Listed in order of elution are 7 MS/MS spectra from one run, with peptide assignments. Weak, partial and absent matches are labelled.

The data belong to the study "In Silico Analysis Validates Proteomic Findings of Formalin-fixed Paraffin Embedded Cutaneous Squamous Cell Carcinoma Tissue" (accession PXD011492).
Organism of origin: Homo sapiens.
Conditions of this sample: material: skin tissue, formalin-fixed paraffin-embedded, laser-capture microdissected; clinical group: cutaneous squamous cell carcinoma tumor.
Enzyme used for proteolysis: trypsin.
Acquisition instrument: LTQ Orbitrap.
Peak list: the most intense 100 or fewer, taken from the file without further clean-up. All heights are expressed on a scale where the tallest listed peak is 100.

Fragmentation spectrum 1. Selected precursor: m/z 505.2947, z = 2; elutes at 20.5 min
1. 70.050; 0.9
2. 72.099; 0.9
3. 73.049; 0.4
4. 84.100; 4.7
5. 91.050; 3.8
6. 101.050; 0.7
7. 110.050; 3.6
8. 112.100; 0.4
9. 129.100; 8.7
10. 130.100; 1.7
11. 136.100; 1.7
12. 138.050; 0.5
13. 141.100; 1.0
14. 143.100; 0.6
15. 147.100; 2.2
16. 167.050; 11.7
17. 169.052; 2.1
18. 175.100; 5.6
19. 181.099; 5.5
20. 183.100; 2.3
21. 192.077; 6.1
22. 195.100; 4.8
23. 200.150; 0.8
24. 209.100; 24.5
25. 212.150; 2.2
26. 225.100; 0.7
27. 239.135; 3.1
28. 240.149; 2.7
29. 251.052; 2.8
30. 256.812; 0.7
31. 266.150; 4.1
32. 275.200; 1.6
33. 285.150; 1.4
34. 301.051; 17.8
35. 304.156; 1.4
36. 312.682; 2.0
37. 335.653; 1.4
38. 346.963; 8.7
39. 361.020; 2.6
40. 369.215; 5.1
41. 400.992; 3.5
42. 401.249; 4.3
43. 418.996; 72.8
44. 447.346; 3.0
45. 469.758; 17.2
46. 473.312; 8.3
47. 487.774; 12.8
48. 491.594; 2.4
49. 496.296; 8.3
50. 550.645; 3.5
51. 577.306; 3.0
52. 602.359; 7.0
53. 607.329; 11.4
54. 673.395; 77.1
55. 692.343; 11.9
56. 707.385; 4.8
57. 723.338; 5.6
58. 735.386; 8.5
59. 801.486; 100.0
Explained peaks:
mz,ion
209.100,b2
401.249,y7^2+
473.312,y4
496.296,precursor-H2O^2+
602.359,y5
673.395,y6
801.486,y7
Best match: AHKAEGK(+14.02)VR - 0.85; other - 0.15
Calculated monoisotopic mass: 1008.5829 Da | Precursor mass error: -7.9 ppm | Explained intensity: 44% | Order taken from the database: A1-H2, G6-R9

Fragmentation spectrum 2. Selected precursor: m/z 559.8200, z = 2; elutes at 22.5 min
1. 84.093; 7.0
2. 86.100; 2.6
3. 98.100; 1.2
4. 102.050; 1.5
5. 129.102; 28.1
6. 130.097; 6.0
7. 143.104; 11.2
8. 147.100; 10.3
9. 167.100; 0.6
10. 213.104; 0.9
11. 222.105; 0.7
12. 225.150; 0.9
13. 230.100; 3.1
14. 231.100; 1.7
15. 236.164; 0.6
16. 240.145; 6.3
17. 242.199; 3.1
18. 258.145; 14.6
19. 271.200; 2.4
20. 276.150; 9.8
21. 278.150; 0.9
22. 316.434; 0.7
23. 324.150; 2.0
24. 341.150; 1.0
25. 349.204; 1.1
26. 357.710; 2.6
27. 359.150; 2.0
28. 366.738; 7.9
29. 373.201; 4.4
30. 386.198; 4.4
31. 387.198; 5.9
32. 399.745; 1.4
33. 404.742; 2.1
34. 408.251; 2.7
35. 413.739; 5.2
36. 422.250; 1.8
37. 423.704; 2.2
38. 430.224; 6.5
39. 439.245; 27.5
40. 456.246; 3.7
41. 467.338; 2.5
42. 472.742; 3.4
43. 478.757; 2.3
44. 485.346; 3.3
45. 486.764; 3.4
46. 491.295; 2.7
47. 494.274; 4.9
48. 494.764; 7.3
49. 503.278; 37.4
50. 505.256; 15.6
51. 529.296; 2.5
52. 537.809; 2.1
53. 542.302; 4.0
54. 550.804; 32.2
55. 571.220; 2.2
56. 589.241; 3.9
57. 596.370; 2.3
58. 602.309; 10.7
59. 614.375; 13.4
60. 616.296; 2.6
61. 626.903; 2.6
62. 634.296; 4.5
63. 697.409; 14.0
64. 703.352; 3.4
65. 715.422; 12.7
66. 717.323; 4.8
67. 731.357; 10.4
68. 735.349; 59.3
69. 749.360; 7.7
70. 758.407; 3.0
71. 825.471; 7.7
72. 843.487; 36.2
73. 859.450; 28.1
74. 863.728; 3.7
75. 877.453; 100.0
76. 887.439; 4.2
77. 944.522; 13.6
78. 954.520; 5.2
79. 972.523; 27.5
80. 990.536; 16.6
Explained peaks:
mz,ion
129.102,y1-H2O
258.145,y2-H2O
276.150,y2
359.150,int(ETQ)
373.201,int(K(+14.02)TE)
386.198,y3-H2O
413.739,b7-NH3^2+
422.250,b7^2+
430.224,y7-H2O^2+
467.338,b4-H2O
485.346,b4
486.764,b8^2+
494.274,y8-H2O^2+
494.764,y8-NH3^2+
503.278,y8^2+
505.256,y4
550.804,precursor-H2O^2+
596.370,b5-H2O
614.375,b5
616.296,y5-H2O
634.296,y5
697.409,b6-H2O
715.422,b6
717.323,y6-H2O
735.349,y6
825.471,b7-H2O
843.487,b7
859.450,y7-H2O
877.453,y7
954.520,b8-H2O
972.523,b8
Best match: LKK(+14.02)TETQEK - 0.90
Calculated monoisotopic mass: 1117.6343 Da | Precursor mass error: -7.9 ppm | Explained intensity: 69% | Order taken from the database: none

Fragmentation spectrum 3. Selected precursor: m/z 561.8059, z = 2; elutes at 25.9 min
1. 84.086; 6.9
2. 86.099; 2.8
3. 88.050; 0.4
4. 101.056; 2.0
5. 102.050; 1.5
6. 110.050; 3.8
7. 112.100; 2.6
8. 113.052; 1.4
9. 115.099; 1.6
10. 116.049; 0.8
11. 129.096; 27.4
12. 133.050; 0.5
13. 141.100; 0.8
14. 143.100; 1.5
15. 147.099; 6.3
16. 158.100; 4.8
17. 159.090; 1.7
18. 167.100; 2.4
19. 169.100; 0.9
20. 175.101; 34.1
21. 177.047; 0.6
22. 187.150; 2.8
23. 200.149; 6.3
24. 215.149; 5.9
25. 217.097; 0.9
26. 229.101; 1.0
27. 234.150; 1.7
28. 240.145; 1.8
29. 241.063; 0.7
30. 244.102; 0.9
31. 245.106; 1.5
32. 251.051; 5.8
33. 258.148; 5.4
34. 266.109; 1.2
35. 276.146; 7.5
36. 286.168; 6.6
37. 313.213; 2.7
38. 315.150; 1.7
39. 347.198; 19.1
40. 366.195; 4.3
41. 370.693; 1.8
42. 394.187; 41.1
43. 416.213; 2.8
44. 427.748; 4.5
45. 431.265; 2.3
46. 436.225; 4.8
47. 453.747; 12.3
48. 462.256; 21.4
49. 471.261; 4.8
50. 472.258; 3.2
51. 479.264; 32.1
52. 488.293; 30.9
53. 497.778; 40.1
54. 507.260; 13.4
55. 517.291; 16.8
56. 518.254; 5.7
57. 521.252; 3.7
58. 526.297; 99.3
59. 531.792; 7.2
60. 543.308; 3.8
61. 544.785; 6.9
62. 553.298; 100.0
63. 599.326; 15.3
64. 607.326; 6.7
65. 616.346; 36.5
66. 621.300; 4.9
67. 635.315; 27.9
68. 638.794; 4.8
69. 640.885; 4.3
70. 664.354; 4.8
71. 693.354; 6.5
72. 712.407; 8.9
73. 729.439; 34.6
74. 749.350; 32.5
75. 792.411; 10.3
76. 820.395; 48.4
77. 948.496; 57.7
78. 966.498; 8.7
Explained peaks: -
Best match: unassigned

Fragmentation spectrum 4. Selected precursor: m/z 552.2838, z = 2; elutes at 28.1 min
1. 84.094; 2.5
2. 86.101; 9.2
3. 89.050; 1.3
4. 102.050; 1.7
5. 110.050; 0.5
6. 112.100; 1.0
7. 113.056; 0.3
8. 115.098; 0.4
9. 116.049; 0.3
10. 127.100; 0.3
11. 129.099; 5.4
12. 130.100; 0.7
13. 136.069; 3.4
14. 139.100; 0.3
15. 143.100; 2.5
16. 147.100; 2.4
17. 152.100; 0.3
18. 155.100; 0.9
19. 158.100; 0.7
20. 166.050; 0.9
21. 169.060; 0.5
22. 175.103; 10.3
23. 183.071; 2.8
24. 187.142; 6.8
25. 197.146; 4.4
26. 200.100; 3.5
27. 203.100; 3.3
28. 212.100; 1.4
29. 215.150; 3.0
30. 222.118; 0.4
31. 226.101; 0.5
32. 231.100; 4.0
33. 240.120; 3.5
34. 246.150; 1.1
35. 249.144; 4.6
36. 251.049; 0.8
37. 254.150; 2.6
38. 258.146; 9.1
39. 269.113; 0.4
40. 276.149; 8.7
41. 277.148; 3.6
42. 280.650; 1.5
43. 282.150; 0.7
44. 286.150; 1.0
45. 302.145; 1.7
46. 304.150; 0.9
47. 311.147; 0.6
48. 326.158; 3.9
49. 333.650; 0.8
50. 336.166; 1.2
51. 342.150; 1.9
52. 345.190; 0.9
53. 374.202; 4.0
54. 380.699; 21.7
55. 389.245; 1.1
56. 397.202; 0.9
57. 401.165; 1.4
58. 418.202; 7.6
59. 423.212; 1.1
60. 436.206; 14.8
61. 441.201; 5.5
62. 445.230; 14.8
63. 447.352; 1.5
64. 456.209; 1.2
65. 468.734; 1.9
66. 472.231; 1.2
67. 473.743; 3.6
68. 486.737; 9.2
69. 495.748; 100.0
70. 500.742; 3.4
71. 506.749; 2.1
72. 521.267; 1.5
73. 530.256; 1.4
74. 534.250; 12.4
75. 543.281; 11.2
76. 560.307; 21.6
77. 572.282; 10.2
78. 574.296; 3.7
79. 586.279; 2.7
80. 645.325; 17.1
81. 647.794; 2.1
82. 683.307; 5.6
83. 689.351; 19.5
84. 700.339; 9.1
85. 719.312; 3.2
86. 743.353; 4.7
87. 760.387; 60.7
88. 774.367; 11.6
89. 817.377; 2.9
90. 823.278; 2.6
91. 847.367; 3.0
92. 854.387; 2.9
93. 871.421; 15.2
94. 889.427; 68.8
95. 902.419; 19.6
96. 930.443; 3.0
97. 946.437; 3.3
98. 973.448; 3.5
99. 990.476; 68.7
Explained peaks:
mz,ion
187.142,a2
286.150,y2-H2O
380.699,y6^2+
397.202,b4-H2O
418.202,y3
436.206,y7-H2O^2+
486.737,y8-H2O^2+
495.748,y8^2+
543.281,precursor-H2O^2+
560.307,y4
689.351,y5
743.353,y6-NH3
760.387,y6
871.421,y7-H2O
889.427,y7
973.448,y8-NH3
990.476,y8
Best match: ITEAEK(+14.02)NER - 0.90
Calculated monoisotopic mass: 1102.5619 Da | Precursor mass error: -8.0 ppm | Explained intensity: 61% | Order taken from the database: N7-R9

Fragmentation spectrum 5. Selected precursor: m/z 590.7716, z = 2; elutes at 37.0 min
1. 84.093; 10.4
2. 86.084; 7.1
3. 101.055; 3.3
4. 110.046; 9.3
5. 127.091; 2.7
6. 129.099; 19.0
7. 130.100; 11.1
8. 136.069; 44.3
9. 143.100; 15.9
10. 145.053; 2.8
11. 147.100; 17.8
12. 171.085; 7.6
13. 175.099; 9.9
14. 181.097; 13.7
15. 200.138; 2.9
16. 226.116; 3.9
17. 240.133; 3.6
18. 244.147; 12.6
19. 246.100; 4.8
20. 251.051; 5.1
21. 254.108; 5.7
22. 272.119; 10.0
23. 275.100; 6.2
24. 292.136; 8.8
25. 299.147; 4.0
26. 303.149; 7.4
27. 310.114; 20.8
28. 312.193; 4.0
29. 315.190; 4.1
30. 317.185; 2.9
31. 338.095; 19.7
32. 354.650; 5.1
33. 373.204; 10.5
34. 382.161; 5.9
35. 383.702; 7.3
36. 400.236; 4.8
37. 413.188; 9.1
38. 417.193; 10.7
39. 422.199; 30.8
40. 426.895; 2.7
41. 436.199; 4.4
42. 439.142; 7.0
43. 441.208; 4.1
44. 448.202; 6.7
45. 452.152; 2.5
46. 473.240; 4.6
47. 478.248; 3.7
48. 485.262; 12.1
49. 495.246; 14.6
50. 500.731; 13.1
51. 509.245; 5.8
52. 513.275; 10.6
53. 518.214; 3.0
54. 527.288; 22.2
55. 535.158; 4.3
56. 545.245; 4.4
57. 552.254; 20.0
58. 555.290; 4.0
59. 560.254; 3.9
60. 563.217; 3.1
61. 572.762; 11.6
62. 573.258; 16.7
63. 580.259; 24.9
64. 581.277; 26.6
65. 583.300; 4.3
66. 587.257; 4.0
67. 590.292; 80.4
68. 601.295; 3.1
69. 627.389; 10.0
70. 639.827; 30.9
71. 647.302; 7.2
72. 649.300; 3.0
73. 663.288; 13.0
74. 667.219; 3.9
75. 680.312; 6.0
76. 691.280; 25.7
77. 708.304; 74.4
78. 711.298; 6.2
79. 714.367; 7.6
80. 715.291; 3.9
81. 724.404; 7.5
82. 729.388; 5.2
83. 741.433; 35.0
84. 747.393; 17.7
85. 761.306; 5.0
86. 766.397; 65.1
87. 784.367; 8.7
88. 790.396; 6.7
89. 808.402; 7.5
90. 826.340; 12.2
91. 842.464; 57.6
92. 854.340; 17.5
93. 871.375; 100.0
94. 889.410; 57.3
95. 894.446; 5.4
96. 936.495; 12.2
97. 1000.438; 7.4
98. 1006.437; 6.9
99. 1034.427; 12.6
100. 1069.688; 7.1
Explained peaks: -
Best match: unidentified

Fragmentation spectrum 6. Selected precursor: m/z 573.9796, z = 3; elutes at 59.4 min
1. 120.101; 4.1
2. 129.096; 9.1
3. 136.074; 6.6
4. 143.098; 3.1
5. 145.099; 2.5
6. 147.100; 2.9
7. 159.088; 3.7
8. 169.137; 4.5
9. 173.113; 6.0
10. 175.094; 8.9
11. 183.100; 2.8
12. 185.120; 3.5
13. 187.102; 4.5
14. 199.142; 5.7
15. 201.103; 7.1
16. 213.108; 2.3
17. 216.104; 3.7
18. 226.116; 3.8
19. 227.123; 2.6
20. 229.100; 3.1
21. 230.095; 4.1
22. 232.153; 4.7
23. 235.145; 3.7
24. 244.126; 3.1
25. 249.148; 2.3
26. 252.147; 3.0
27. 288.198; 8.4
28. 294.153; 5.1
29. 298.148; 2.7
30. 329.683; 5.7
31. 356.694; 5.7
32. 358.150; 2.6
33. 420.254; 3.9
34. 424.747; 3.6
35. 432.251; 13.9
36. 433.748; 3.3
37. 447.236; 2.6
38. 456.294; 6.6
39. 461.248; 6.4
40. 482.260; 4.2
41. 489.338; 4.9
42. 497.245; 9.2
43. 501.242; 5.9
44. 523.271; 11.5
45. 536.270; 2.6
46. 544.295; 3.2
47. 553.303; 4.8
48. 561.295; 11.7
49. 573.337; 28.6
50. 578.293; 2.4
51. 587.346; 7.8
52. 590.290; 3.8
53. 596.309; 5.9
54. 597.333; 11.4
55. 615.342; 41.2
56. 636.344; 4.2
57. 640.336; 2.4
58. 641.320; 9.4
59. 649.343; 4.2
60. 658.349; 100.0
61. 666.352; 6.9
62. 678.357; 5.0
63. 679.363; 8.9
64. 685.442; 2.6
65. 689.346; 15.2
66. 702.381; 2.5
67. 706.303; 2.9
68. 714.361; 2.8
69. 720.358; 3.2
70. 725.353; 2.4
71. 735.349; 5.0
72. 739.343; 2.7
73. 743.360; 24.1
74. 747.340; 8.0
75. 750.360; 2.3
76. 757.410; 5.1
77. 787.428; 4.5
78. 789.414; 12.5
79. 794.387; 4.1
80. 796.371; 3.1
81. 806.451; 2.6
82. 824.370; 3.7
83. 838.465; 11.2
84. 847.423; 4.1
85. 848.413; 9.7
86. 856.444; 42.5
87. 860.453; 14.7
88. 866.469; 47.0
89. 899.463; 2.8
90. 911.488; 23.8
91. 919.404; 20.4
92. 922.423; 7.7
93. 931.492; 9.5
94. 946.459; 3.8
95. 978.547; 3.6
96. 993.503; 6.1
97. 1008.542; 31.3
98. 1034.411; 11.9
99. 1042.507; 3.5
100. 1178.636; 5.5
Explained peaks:
mz,ion
288.198,y2
329.683,y6^2+
356.694,b8^2+
432.251,y4
433.748,b10^2+
447.236,y9-H2O^2+
482.260,b11^2+
544.295,y11-H2O^2+
553.303,y11^2+
561.295,y5
587.346,a7
597.333,b7-H2O
615.342,b7
636.344,b14-NH3^2+
640.336,y6-H2O
641.320,y6-NH3
658.349,y6
757.410,y7
866.469,b10
911.488,y9
1008.542,y10
Best match: SLGK(+14.02)GSAPPGPVPEGSIR - 0.80; other - 0.20

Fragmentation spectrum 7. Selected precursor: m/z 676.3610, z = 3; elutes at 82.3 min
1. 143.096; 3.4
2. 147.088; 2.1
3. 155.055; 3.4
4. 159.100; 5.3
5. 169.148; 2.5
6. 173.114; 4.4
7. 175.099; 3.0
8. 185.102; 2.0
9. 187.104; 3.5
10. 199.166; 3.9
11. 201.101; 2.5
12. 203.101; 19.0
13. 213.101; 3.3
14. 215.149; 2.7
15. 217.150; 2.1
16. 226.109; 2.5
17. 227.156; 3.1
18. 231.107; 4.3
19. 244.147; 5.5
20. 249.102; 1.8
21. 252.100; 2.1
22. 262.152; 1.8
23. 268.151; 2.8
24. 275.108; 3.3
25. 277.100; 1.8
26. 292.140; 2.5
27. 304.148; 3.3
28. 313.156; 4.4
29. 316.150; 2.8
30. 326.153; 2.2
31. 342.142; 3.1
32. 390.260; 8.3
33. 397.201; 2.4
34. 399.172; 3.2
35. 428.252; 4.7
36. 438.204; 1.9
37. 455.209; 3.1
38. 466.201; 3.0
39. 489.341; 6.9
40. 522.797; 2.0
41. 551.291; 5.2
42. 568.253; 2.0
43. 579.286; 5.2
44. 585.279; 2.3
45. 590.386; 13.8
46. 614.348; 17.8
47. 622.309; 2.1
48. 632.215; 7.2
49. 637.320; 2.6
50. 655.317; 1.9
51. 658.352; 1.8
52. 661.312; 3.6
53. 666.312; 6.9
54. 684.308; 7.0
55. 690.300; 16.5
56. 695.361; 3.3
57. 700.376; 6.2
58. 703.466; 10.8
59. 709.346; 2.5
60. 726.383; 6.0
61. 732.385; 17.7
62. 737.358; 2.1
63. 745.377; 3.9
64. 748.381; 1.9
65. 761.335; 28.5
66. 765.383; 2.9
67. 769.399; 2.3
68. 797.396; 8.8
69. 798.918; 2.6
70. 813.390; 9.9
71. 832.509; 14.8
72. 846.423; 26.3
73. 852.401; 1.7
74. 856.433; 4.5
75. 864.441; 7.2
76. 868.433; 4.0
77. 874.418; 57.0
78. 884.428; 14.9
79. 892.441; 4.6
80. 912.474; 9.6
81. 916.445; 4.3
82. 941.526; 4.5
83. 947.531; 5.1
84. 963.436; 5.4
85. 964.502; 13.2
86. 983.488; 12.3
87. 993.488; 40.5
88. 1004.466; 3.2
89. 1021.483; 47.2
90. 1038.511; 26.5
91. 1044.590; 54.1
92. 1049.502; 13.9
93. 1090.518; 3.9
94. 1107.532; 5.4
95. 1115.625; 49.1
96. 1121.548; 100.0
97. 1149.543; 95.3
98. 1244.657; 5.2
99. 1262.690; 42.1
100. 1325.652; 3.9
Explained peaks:
mz,ion
187.104,b2
316.150,int(SLD)
399.172,int(NHF)
455.209,int(PDEL)
466.201,int(DVNH)
489.341,y4
522.797,y9^2+
590.386,y5
700.376,y12^2+
703.466,y6
765.383,b7
832.509,y7
864.441,y15^2+
912.474,y16-NH3^2+
947.531,y8
964.502,y17^2+
983.488,b9
1044.590,y9
1115.625,y10
1262.690,y11
Best match: VSLDVNHFAPDELTVK(+14.02)TK - 0.80; VSLDVNHFAPDELTVKTK(+14.02) - 0.05; other - 0.15
The fragments leave the site open.